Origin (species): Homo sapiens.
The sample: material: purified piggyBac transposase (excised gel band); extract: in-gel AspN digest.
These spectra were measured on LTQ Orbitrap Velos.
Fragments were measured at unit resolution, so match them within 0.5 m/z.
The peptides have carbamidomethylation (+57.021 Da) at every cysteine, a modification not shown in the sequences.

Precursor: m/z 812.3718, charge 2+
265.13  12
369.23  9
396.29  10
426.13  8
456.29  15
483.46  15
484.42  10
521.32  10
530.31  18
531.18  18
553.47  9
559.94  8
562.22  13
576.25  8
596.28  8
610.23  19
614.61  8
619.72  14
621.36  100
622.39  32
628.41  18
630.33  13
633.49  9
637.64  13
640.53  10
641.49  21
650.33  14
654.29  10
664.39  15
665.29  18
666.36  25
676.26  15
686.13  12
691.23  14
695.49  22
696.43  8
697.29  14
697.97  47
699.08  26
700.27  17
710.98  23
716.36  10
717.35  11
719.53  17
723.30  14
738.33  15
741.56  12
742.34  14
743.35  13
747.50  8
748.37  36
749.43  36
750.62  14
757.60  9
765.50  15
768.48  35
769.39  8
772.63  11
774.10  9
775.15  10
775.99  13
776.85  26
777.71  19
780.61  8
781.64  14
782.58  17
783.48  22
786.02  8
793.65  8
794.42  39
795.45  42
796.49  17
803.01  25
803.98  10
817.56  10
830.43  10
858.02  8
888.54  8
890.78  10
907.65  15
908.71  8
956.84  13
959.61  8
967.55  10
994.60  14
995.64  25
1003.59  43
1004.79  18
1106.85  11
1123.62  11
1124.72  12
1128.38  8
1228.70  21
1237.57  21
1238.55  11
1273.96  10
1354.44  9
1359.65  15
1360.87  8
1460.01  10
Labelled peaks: 265.13 = y2, 369.23 = b4-H2O, 396.29 = y3, 621.36 = y5, 622.39 = y5+i, 630.33 = b6, 717.35 = b7, 719.53 = y13(2+), 907.65 = y8, 908.71 = y8+i, 994.60 = y9, 1003.59 = b10, 1004.79 = b10+i, 1123.62 = y10, 1228.70 = b12, 1237.57 = y11, 1238.55 = y11+i, 1359.65 = b13
Best candidate: DASINESTGKPQMVM[Oxidation]
Assignment confidence: 0.90
Other contenders: DASINESTGKPQM[Oxidation]VM 0.05
Same sequence; the site is what is uncertain.
Chemical formula: C65H110N18O26S2
Theoretical neutral mass: 1622.7280 Da
Explained intensity: 24%
Bonds covered: 8 of 14
Neutral mass: 1622.729 Da